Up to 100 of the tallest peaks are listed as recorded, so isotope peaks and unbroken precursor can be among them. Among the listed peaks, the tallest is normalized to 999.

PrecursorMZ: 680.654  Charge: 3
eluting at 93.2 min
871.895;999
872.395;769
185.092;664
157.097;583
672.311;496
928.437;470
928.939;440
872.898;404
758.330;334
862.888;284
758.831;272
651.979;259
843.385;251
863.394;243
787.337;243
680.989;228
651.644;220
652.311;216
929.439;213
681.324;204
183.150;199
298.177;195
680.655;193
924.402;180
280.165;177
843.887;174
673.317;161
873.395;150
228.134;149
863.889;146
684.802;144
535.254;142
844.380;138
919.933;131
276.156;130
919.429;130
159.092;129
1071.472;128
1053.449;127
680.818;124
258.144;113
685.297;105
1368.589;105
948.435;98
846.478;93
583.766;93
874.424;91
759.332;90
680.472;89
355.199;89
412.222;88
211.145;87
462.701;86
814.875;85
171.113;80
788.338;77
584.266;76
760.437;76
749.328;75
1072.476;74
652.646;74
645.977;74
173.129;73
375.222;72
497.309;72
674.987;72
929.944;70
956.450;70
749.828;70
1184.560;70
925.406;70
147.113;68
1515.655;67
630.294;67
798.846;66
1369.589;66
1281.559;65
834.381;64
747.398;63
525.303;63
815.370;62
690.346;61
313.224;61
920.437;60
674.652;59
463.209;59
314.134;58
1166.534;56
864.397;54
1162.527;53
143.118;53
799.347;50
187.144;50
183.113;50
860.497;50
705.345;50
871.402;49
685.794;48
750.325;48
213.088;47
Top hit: SPLGGIFSDIEHN(deam)HC(cam)VEK
ID confidence: 99%
Share of listed intensity explained: 85%; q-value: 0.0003; Protein: 5'-3' exoribonuclease 1 (XRN1, P22147); Residues: 691-708; Protein's organism: Saccharomyces cerevisiae
Marked peaks:
ion	m/z
int(LG-CO)	143.118
y1	147.113
a2	157.097
int(LG)	171.113
int(PL-CO)	183.150
b2	185.092
int(PL)	211.145
int(LGG)	228.134
y2-H2O	258.144
y2	276.156
b3-H2O	280.165
b3	298.177
b4	355.199
y3	375.222
b5	412.222
y7 2+	462.701
a6	497.309
b6	525.303
y4	535.254
y9 2+	583.766
y9 2+ iso1	584.266
y17 3+	651.644
y17 3+ iso1	651.979
y17 3+ iso2	652.311
y17 3+ iso3	652.646
y5	672.311
y5 iso1	673.317
precursor-H2O 3+	674.652
precursor-H2O 3+ iso1	674.987
precursor 3+	680.655
precursor 3+ iso1	680.989
precursor 3+ iso2	681.324
y11 2+	684.802
y12-H2O 2+	749.328
y12-H2O 2+ iso1	749.828
y12-H2O 2+ iso2	750.325
y12 2+	758.330
y12 2+ iso1	758.831
y12 2+ iso2	759.332
y6	787.337
y6 iso1	788.338
y13 2+	814.875
y13 2+ iso1	815.370
y14-H2O 2+	834.381
y14 2+	843.385
y14 2+ iso1	843.887
y15-H2O 2+	862.888
y15-H2O 2+ iso1	863.394
y15-H2O 2+ iso2	863.889
y15-H2O 2+ iso3	864.397
y15 2+	871.895
y15 2+ iso1	872.395
y15 2+ iso2	872.898
y15 2+ iso3	873.395
b9	874.424
y16-H2O 2+	919.429
y16-H2O 2+ iso1	919.933
y16-H2O 2+ iso2	920.437
y7	924.402
y7 iso1	925.406
y16 2+	928.437
y16 2+ iso1	928.939
y16 2+ iso2	929.439
y16 2+ iso3	929.944
y8	1053.449
y9	1166.534
y10	1281.559
y11	1368.589
y11 iso1	1369.589
y12	1515.655

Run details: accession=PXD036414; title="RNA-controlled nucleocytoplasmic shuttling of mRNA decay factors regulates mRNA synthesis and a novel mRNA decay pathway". This sample is of Saccharomyces cerevisiae origin. Sample details: treatment: anti-FLAG pull-down (bait Xrn1-FLAG); extract: SDS-PAGE in-gel tryptic digest. Proteolytic enzyme: trypsin. Instrument and fragmentation method: Q Exactive, HCD.